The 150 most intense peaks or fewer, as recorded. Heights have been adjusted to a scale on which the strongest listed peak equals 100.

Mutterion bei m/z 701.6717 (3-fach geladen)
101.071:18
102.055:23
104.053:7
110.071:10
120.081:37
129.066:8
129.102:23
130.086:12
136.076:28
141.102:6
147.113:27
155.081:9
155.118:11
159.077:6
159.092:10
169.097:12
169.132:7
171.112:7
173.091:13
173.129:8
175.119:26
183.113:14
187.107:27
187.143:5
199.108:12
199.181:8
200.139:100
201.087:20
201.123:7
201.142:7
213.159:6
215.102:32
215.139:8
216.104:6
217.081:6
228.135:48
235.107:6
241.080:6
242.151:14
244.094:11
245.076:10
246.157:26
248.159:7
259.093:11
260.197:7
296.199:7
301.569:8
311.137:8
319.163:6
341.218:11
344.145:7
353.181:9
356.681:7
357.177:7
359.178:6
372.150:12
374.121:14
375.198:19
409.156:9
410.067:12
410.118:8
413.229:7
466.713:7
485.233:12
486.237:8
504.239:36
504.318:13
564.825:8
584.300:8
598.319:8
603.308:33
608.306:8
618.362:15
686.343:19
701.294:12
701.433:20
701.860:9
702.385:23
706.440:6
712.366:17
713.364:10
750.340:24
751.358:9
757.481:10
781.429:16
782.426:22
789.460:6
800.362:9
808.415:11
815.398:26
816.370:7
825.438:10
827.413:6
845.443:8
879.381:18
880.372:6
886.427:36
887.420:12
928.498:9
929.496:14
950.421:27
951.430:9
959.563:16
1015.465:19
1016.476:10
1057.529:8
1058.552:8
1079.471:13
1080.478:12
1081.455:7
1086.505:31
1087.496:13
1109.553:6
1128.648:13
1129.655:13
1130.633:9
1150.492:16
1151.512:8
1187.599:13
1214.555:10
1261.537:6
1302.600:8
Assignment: NILNEQLQAEAEM(ox)VEEAR
Confidence: 99%
Precursor mass error: -0.8 ppm
Matched intensity: 42%
Backbone bonds with an ion: 15 of 17
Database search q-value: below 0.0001
Stretches of unproven order: N1-I2, N4-E5
Assignments: 175.12: y1 | 246.16: y2 | 375.20: y3 | 504.24: y4 | 603.31: y5 | 750.34: y6 | 879.38: y7 | 950.42: y8 | 1079.47: y9 | 1150.49: y10 | 228.14: b2 | 341.22: b3 | 584.30: b5 | 712.37: b6 | 825.44: b7 | 686.34: y6-CH4SO | 886.43: y8-CH4SO | 466.71: y8-H2O^2 | 1015.47: y9-CH4SO | 1086.51: y10-CH4SO | 1214.56: y11-CH4SO | 1261.54: y11-NH3 | 751.36: y13-H2O^2 | 816.37: y14-NH3^2 | 808.42: b7-NH3 | 200.14: a2 | 357.18: int(LNE) | 372.15: int(NEQ) | 485.23: int(LNEQ) | 101.07: immonium Q | 102.06: immonium E | 104.05: immonium M | 201.14: a2+i | 713.36: b6+i | 951.43: y8+i | 1016.48: y9-CH4SO+i | 1080.48: y9+i
Looks chimeric with: VDEEFYNMIIK [z=2] - 147.11: y1 | 215.10: b2 | 260.20: y2 | 344.15: b3 | 504.32: y4 | 618.36: y5 | 781.43: y6 | 928.50: y7 | 1057.53: y8

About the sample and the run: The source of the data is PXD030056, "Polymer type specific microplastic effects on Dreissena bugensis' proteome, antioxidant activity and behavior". Species sampled: Dreissena rostriformis bugensis. Conditions of this sample: material: digestive gland. The enzyme used for digestion was trypsin. MS instrument: Q Exactive HF-X.